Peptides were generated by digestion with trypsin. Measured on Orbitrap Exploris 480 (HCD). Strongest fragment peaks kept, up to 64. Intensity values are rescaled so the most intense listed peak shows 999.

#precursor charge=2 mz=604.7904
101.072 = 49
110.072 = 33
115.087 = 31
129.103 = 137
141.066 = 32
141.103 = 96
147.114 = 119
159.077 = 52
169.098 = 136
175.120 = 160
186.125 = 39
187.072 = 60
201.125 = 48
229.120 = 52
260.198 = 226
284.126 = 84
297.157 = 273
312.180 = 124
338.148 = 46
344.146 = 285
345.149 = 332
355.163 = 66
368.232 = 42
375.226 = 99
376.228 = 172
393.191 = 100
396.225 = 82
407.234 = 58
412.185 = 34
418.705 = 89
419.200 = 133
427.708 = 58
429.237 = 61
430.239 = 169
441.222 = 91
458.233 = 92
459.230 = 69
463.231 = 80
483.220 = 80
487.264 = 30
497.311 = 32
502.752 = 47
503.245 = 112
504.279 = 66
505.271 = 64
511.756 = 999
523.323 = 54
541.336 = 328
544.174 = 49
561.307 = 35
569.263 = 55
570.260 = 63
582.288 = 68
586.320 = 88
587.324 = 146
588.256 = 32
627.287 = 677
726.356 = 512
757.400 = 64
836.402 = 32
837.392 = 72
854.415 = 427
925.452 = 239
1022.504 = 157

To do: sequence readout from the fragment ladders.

Precursor (2+) at m/z 604.7904: neutral mass 1207.566 Da.

y fragments, read from the C-terminus, starting with one water and one proton (19.018):
y1 175.120: +156.102 = R
y2 312.180: +137.060 = H
y3 441.222: +129.042 = E
y4 570.260: +129.038 = E
y5 627.287: +57.027 = G
y6 726.356: +99.069 = V
y7 854.415: +128.059 = Q
y8 925.452: +71.037 = A
y9 1022.504: +97.052 = P
What remains between the final y ion and the whole peptide (MH+)? 186.07 = maybe W, or A + D, or E + G; order not shown

Reading from the N-terminal end, the b series starts at a proton (1.007):
b? 187.072: +186.065 = maybe W, or A + D, or E + G; order not shown
b? 284.126: +97.054 = P
b? 355.163: +71.037 = A
b? 483.220: +128.057 = Q
b? 582.288: +99.068 = V

Result: {186.065}PAQVGEEHR, incomplete where a mass is shown.

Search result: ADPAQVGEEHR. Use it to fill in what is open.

The gap of 186.065 is AD, calculated 186.064.
Its calculated mass is 1207.558 Da, and the precursor gives 1207.566.

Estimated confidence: firm
Labelled peaks: 101.072 immonium Q, 110.072 immonium H, 141.103 int PA-CO, 159.077 a(2), 169.098 int PA, 175.120 y(1), 187.072 b(2), 284.126 b(3), 297.157 int PAQ, 312.180 y(2), 355.163 b(4), 396.225 int PAQV, 412.185 int DPAQ, 418.705 y(7)-H2O^2, 419.200 y(7)-NH3^2, 427.708 y(7)^2, 441.222 y(3), 463.231 y(8)^2, 483.220 b(5), 502.752 y(9)-H2O^2, 503.245 y(9)-NH3^2, 511.756 y(9)^2, 569.263 y(10)^2, 570.260 y(4), 582.288 b(6), 627.287 y(5), 726.356 y(6), 836.402 y(7)-H2O, 837.392 y(7)-NH3, 854.415 y(7), 925.452 y(8), 1022.504 y(9)